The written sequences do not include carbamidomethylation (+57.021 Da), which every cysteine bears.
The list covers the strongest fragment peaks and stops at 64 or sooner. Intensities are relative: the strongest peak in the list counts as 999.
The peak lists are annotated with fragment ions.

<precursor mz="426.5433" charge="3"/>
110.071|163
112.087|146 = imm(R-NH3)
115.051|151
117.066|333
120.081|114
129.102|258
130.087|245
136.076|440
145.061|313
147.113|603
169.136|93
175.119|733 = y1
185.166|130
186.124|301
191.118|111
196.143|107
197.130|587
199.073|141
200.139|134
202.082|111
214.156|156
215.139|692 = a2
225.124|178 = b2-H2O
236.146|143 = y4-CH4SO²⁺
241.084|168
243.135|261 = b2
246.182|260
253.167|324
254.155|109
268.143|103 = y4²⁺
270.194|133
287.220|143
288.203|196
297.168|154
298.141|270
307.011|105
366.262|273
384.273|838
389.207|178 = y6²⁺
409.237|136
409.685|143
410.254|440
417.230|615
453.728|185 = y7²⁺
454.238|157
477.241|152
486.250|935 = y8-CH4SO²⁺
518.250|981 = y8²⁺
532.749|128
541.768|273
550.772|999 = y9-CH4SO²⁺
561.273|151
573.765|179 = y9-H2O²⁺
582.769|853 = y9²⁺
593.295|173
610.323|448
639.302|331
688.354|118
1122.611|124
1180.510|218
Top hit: LEEELEGM[Oxidation]RR, very strong, 99%
Modifications: oxidation on M8 | Theoretical neutral mass: 1276.6082 Da | Error: -0.1 ppm | Explained intensity: 37% | Bond coverage: 6 of 9 | Protein: Desmoplakin (DSP, P15924) | Position in protein: 1594-1603 | Protein's organism: Homo sapiens

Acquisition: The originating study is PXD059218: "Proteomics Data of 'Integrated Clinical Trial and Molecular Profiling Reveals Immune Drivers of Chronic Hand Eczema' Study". Sample: Homo sapiens. Experimental condition: material: skin. Protein cleavage by trypsin. Precursors were fragmented using HCD; instrument: Orbitrap Exploris 480.